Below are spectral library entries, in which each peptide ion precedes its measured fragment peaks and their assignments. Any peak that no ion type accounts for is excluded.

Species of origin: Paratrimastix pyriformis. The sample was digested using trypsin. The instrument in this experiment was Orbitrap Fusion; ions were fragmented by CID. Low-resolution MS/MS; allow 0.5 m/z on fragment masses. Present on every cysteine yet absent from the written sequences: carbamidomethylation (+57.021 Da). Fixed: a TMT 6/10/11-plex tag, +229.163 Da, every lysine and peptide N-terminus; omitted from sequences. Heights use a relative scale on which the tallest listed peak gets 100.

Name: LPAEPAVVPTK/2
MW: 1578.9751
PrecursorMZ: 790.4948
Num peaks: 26
315.32 16 a1
343.27 44 b1
376.32 10 y1
511.30 5 b3
556.44 18 y3-H2O
574.41 100 y3
612.37 6 a4
619.35 10 y10++
640.41 56 b4
641.37 4 b4 M+1
673.38 23 y4
674.34 2 y4 M+1
772.46 13 y5
773.47 7 y5 M+1
781.47 14 precursor-H2O++
808.49 7 b6
843.48 3 y6
907.55 23 b7
908.52 3 b7 M+1
922.67 3 y7-H2O
940.65 72 y7
1006.76 45 b8
1069.69 3 y8
1140.76 3 y9
1237.89 88 y10
1238.89 13 y10 M+1
Confidence in the match: firm

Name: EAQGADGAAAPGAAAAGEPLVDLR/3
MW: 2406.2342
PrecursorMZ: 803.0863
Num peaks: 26
288.30 6 y2
403.23 14 y3
500.96 19 b9++
649.12 18 b13++
669.07 33 y14++
684.58 43 b14++
712.47 46 y6
713.63 25 y6 M+1
720.04 66 b15++
755.66 100 b16++
784.07 40 b17++
841.57 29 y7
842.63 11 y7 M+1
898.51 70 y8
899.54 45 y8 M+1
929.42 6 b8
969.57 19 y9
970.69 10 y9 M+1
1000.47 13 b9
1001.45 7 b9 M+1
1003.51 26 b21++
1040.47 5 y10
1071.63 67 b10
1072.55 40 b10 M+1
1111.63 5 y11
1336.84 7 y14
Confidence in the match: firm